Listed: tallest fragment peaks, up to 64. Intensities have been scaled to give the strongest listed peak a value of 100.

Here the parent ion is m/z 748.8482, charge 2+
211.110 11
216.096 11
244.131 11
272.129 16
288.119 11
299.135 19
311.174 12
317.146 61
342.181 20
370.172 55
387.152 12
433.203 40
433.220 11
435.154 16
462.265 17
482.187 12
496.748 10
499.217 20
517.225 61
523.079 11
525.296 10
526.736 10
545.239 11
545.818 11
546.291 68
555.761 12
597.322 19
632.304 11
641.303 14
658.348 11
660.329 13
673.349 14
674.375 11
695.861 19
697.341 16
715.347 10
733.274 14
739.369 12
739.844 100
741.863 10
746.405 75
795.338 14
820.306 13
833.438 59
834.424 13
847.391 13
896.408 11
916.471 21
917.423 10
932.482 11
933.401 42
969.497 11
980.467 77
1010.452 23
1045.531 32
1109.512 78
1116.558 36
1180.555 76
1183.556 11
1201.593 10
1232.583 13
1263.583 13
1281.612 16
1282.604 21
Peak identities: 433.203 [y3], 546.291 [y4], 746.405 [y6], 833.438 [y7], 980.467 [y8], 1109.512 [y9], 1180.555 [y10], 1281.612 [y11], 641.303 [y11++], 216.096 [b2], 317.146 [b3], 517.225 [b5], 916.471 [y8-CH4SO], 1116.558 [y10-CH4SO], 1263.583 [y11-H2O], 632.304 [y11-H2O++], 299.135 [b3-H2O], 370.172 [b4-H2O], 499.217 [b5-H2O], 733.274 [b7-H2O], 820.306 [b8-H2O], 933.401 [b9-H2O], 739.844 [precursor-H2O++], 435.154 [internal AEM[+15.9949]S]
Possible peptides:
1) [+57.0215]-TGTAEM[+15.9949]SSILEER: 0.65
Precursor neutral mass: 1495.682 Da

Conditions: The sample comes from Homo sapiens. The peptides come from proteins digested with trypsin.